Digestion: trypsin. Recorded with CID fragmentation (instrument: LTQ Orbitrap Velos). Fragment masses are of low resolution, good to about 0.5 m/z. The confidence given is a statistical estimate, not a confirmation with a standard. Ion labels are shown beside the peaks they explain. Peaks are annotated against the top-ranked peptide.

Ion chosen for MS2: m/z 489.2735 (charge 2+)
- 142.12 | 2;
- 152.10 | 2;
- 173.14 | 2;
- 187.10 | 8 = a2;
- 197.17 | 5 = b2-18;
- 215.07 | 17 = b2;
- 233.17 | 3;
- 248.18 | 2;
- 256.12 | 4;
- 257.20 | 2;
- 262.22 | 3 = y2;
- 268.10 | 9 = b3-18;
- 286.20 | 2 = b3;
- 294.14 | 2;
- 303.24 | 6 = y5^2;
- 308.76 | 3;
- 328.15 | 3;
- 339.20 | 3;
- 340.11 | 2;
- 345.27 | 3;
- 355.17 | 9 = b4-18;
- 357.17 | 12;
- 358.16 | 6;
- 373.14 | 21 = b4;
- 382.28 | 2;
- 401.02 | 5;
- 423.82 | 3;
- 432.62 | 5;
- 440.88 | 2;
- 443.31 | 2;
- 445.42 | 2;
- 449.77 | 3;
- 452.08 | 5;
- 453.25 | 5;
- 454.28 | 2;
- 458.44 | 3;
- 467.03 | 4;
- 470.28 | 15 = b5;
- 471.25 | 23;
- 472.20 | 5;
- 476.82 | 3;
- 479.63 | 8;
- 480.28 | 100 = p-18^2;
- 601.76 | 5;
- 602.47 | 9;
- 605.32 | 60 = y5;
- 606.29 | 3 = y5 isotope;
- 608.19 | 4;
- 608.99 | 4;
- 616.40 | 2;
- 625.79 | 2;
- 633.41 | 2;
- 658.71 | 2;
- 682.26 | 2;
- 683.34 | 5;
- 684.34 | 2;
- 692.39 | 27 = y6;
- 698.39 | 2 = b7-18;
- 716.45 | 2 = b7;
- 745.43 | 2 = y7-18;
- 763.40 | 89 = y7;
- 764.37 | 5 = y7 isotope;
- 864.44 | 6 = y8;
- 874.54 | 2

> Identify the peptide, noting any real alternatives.
LTASPFVSR
Confidence in the match: confident
Close rivals: none in contention

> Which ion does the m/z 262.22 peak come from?
The peak at m/z 262.22 is y2: the last 2 residues (SR), charge 1+.

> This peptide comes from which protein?
ABC transporter permease (JK351_11670, A0A8T5CD06), residues 24 to 32; number of other genes with the same peptide: 1.

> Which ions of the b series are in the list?
b2, b3, b4, b5 and b7.